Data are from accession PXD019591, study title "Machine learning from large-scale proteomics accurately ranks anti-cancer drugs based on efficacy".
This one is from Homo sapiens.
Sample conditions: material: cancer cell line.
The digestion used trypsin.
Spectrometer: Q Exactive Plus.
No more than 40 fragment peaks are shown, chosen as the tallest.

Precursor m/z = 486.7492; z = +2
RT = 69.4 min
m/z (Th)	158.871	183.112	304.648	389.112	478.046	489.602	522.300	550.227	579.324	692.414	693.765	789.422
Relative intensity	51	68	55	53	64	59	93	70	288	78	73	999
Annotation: 522.300 [y4], 579.324 [y5], 692.414 [y6], 183.112 [b2-H3PO4]
Peptide matches: {"IS(+79.97)IGSLFR": "probable, 90%"}
Molecular formula: C41H70N11O14P
Theoretical neutral mass: 971.4841 Da
Error: -0.3 ppm
Intensity explained: 27%
Cleavages seen: 3 of 7
Protein: E3 ubiquitin-protein ligase RNF19A (RNF19A, Q9NV58)
Residues: 65-72
Taxon: Homo sapiens
Neutral mass: 971.484 Da